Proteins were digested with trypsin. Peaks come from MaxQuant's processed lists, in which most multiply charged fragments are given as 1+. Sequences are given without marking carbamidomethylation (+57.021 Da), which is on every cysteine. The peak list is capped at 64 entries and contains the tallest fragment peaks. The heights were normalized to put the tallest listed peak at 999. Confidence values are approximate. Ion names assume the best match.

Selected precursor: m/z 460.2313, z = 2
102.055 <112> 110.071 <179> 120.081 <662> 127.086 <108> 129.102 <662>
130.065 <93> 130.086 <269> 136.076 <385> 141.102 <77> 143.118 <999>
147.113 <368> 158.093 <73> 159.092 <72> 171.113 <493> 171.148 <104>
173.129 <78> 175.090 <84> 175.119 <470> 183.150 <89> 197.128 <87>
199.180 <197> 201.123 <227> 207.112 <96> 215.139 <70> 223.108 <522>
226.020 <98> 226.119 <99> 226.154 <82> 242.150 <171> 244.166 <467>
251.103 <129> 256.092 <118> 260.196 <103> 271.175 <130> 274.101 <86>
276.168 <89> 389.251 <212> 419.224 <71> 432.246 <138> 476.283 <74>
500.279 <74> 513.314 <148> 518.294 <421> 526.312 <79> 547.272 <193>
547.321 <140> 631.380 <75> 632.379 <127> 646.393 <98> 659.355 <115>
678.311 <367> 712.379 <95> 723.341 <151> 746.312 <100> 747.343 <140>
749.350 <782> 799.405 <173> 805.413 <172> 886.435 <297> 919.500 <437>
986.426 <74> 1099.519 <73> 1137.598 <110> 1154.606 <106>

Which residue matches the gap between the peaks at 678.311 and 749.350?
The interval measures 71.039 and matches alanine (A), residue mass 71.037.

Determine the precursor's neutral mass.
That works out to 918.448 Da: (m/z − 1.00728) × 2.

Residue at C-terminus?
Lysine (K)

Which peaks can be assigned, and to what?
y(1)-H2O = 129.102, y(1)-NH3 = 130.086, a(2) = 143.118, y(1) = 147.113, b(2) = 171.113, y(2)-H2O = 226.154, b(3) = 242.150, y(2) = 244.166, y(4) = 432.246, y(5) = 547.272, y(6) = 678.311, y(7) = 749.350

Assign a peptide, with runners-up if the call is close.
GLAMDSTPK [very strong]